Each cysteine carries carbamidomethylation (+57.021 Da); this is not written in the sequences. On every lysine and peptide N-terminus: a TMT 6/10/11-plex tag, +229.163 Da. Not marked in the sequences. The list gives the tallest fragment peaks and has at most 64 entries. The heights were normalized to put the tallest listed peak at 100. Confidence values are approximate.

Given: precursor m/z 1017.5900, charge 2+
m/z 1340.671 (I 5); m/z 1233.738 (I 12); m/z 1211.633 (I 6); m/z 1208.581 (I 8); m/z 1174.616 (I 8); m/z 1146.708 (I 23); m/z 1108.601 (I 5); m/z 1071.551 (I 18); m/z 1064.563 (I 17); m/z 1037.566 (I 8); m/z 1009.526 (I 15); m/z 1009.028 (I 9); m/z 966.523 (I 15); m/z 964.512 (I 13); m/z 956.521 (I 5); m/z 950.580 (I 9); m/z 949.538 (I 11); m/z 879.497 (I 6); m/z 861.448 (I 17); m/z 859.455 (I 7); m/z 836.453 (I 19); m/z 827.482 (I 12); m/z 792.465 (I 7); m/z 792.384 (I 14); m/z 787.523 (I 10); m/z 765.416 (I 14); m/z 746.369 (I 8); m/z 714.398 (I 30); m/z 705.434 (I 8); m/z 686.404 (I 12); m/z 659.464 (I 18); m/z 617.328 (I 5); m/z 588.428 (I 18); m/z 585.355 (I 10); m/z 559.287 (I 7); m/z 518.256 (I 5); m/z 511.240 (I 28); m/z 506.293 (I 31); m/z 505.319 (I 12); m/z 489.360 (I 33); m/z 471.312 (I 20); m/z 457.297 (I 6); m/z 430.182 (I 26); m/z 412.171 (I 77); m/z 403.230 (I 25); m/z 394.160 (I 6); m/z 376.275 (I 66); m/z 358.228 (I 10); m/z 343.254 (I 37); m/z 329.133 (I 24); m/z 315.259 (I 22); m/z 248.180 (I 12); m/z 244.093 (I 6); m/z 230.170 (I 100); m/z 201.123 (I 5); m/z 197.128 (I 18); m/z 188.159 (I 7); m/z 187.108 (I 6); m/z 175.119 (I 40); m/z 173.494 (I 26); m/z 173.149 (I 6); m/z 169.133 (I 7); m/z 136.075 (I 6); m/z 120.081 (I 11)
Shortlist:
  QVCEIIESPLFLK (prob. 0.90)
Calculated monoisotopic mass: 2033.1637 Da
Precursor mass error: +0.9 ppm
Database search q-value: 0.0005
From protein: COP9 signalosome complex subunit 6 (COPS6, A7TX81)
Residues: 137-149
Observed mass: 2033.165 Da
Order not shown by the fragments: I6-F11
Marked peaks:
m/z 1340.671 (I 5) <n/a>; m/z 1233.738 (I 12) <n/a>; m/z 1211.633 (I 6) <n/a>; m/z 1208.581 (I 8) <n/a>; m/z 1174.616 (I 8) <n/a>; m/z 1146.708 (I 23) <n/a>; m/z 1108.601 (I 5) <n/a>; m/z 1071.551 (I 18) <n/a>; m/z 1064.563 (I 17) <n/a>; m/z 1037.566 (I 8) <n/a>; m/z 1009.526 (I 15) <n/a>; m/z 1009.028 (I 9) <n/a>; m/z 966.523 (I 15) <n/a>; m/z 964.512 (I 13) <n/a>; m/z 956.521 (I 5) <n/a>; m/z 950.580 (I 9) <n/a>; m/z 949.538 (I 11) <n/a>; m/z 879.497 (I 6) <n/a>; m/z 861.448 (I 17) <n/a>; m/z 859.455 (I 7) <b5>; m/z 836.453 (I 19) <n/a>; m/z 827.482 (I 12) <n/a>; m/z 792.465 (I 7) <n/a>; m/z 792.384 (I 14) <n/a>; m/z 787.523 (I 10) <n/a>; m/z 765.416 (I 14) <n/a>; m/z 746.369 (I 8) <b4>; m/z 714.398 (I 30) <n/a>; m/z 705.434 (I 8) <n/a>; m/z 686.404 (I 12) <n/a>; m/z 659.464 (I 18) <n/a>; m/z 617.328 (I 5) <b3>; m/z 588.428 (I 18) <n/a>; m/z 585.355 (I 10) <n/a>; m/z 559.287 (I 7) <n/a>; m/z 518.256 (I 5) <n/a>; m/z 511.240 (I 28) <n/a>; m/z 506.293 (I 31) <n/a>; m/z 505.319 (I 12) <n/a>; m/z 489.360 (I 33) <y2>; m/z 471.312 (I 20) <n/a>; m/z 457.297 (I 6) <b2>; m/z 430.182 (I 26) <n/a>; m/z 412.171 (I 77) <n/a>; m/z 403.230 (I 25) <n/a>; m/z 394.160 (I 6) <n/a>; m/z 376.275 (I 66) <y1>; m/z 358.228 (I 10) <b1>; m/z 343.254 (I 37) <n/a>; m/z 329.133 (I 24) <n/a>; m/z 315.259 (I 22) <n/a>; m/z 248.180 (I 12) <n/a>; m/z 244.093 (I 6) <n/a>; m/z 230.170 (I 100) <cleaved tag>; m/z 201.123 (I 5) <n/a>; m/z 197.128 (I 18) <n/a>; m/z 188.159 (I 7) <n/a>; m/z 187.108 (I 6) <n/a>; m/z 175.119 (I 40) <n/a>; m/z 173.494 (I 26) <n/a>; m/z 173.149 (I 6) <n/a>; m/z 169.133 (I 7) <n/a>; m/z 136.075 (I 6) <n/a>; m/z 120.081 (I 11) <imm F>

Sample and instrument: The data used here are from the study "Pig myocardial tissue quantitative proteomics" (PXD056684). organism=Sus scrofa domesticus. Recorded for this sample: strain: Large White; material: myocardial tissue. The digest was prepared with trypsin. The instrument was Orbitrap Fusion, and the fragmentation method was HCD.